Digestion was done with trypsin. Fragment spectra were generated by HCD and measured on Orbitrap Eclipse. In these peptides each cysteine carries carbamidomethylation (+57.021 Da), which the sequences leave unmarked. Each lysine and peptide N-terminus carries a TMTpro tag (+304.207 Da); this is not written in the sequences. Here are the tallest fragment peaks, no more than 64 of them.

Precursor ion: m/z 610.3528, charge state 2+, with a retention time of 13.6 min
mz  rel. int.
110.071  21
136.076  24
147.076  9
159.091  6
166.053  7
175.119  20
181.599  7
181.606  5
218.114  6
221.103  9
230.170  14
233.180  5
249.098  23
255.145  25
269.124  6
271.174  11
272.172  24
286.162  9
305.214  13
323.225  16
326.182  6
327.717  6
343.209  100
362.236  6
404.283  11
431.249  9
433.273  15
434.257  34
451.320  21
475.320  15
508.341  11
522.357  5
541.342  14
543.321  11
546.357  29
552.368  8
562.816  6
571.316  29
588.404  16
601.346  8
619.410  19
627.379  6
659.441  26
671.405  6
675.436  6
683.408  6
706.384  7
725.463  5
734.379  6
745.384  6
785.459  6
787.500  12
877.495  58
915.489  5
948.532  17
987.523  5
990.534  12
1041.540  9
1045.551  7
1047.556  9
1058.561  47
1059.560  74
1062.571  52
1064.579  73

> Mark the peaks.
  175.119 y1
  272.172 y2
  343.209 y3
  745.384 y7
  362.236 b1
  475.320 b2
  588.404 b3
  675.436 b4
  877.495 b6
  948.532 b7
  255.145 y2-NH3
  326.182 y3-NH3
  601.346 precursor-H2O++
  305.214 cleaved tag

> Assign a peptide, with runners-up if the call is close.
1. GLLSSDAPR - 99%

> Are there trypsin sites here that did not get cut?
Zero.

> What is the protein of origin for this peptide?
Phosphoribosyl pyrophosphate synthase-associated protein 2 (Prpsap2, Q8R574), residues 300 to 308.

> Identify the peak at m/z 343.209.
At m/z 343.209 the ion is y3, which denotes the last 3 residues (APR), charge 1+.